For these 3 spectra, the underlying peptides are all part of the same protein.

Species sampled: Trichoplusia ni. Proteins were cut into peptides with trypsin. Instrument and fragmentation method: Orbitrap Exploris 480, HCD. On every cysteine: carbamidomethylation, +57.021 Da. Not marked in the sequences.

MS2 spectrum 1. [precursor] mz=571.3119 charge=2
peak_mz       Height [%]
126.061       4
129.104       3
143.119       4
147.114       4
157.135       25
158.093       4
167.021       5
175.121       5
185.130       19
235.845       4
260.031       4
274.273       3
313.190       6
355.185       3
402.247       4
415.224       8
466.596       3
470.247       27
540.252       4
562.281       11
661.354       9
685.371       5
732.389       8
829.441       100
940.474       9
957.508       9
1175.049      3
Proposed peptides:
  AIQPAVCAGVR	99%
Fragment matches: a2 (157.135) | y1-NH3 (158.093) | y1 (175.121) | b2 (185.130) | b3 (313.190) | y4 (402.247) | y8^2 (415.224) | y5 (562.281) | y6 (661.354) | y7 (732.389) | y8 (829.441) | y9-NH3 (940.474) | y9 (957.508)

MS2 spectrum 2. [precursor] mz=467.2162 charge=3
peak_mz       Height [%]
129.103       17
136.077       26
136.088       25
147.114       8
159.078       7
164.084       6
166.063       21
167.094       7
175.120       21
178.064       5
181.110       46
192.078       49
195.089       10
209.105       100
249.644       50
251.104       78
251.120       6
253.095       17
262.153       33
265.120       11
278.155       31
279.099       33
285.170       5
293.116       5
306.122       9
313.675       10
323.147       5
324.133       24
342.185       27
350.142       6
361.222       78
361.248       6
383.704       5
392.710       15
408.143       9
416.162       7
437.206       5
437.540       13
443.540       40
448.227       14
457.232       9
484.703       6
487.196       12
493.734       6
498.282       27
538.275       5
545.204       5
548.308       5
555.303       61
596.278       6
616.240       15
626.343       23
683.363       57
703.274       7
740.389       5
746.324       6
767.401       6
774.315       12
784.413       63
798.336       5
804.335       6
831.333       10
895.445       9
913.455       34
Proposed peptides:
  AHDYETGAGHVSR	99%
Fragment matches: immonium Y (136.077) | int(TG) (159.078) | int(GH-CO) (167.094) | y1 (175.120) | a2 (181.110) | int(GH) (195.089) | b2 (209.105) | y4^2 (249.644) | int(DY-CO) (251.104) | int(HD) (253.095) | y2 (262.153) | int(YE-CO) (265.120) | y5^2 (278.155) | int(DY) (279.099) | int(YE) (293.116) | b3-H2O (306.122) | y6^2 (313.675) | int(GAGH) (323.147) | b3 (324.133) | y7^2 (342.185) | b6-H2O^2 (350.142) | y3 (361.222) | y8-H2O^2 (383.704) | y8^2 (392.710) | int(DYE) (408.143) | int(HDY) (416.162) | y12^3 (443.540) | y9-H2O^2 (448.227) | y9^2 (457.232) | b4 (487.196) | y4 (498.282) | y5-NH3 (538.275) | int(HDYE) (545.204) | y5 (555.303) | y11^2 (596.278) | b5 (616.240) | y6 (626.343) | y7 (683.363) | b7 (774.315) | y8 (784.413) | y9-H2O (895.445) | y9 (913.455)

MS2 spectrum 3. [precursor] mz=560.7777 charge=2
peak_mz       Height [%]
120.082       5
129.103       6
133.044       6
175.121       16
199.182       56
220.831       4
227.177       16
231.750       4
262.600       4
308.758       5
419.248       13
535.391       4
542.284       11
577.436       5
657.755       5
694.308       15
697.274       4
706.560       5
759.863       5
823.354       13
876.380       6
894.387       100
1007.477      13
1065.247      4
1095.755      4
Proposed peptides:
  IIAECDLMR	99%
Fragment matches: immonium C(cam) (133.044) | y1 (175.121) | a2 (199.182) | b2 (227.177) | y3 (419.248) | y5 (694.308) | y6 (823.354) | y7-H2O (876.380) | y7 (894.387) | y8 (1007.477)

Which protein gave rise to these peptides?
Conserved oligomeric Golgi complex subunit 4 (LOC113501375, A0A7E5WCD6).

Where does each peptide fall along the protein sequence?
AHDYETGAGHVSR (124-136), AIQPAVCAGVR (271-281), IIAECDLMR (353-361).

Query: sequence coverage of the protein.
Coverage by residue: 33 of 420 (8%).